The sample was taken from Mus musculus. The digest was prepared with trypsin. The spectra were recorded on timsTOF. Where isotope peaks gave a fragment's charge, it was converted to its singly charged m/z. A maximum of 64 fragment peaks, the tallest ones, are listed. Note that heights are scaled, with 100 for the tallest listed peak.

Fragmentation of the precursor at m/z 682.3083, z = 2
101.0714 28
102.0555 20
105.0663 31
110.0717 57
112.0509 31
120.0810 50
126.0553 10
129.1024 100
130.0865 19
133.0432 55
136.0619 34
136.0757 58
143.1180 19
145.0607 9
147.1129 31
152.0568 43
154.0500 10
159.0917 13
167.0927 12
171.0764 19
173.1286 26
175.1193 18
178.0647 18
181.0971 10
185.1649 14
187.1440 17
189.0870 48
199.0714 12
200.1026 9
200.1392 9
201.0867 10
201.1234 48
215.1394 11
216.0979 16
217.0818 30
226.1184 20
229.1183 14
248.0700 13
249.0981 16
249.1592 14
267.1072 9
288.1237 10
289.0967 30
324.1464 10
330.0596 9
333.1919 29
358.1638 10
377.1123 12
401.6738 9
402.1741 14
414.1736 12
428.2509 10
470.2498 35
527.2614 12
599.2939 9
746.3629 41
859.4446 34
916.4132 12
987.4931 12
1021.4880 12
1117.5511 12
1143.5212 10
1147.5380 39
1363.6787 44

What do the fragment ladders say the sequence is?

For precursor m/z 682.3083 and charge 2+: neutral mass 1362.602 Da.

For the y series, read from the C-terminus and start from water plus a proton (19.018):
y1 147.1129: +128.0951 = K
y2 333.1919: +186.0790 = W
y3 470.2498: +137.0579 = H
y4 599.2939: +129.0441 = E
y5 746.3629: +147.0690 = F
y6 859.4446: +113.0817 = L/I
y8 1147.5380: +288.0934 = a gap consistent with C(+57.02) + Q
Intact peptide (MH+) less the final y ion: 216.07 = a gap consistent with D + T, or E + S

b ladder as read from the N-terminus, with a proton (1.007) as the base:
b2 217.0818: +216.0745 = a gap consistent with D + T, or E + S
b3 377.1123: +160.0305 = C(+57.02)

Across the two ladders, b 377.1123 to the complement of y 859.4446: 128.06 = Q

What the steps support is [216.0745 Da]C[Carbamidomethyl]QLFEHWK; they leave the rest open. L stands for leucine or isoleucine, which have the same mass.

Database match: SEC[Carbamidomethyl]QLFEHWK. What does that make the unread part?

SE accounts for the 216.0745 gap (calc. 216.075).
Its calculated mass is 1362.603 Da, and the precursor gives 1362.602.

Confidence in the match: firm, 99%
Fragment matches:
| m/z | ion |
|---|---|
| 129.1024 | y1-H2O |
| 110.0717 | imm H |
| 133.0432 | imm C(cam) |
| 120.0810 | imm F |
| 189.0870 | a2 |
| 746.3629 | y5 |
| 1147.5380 | y8 |
| 470.2498 | y3 |
| 859.4446 | y6 |
| 147.1129 | y1 |
| 217.0818 | b2 |
| 333.1919 | y2 |
| 101.0714 | imm Q |
| 102.0555 | imm E |
| 130.0865 | y1-NH3 |
| 159.0917 | imm W |
| 414.1736 | internal FEH |
| 527.2614 | internal LFEH |
| 199.0714 | b2-H2O |
| 377.1123 | b3 |
| 599.2939 | y4 |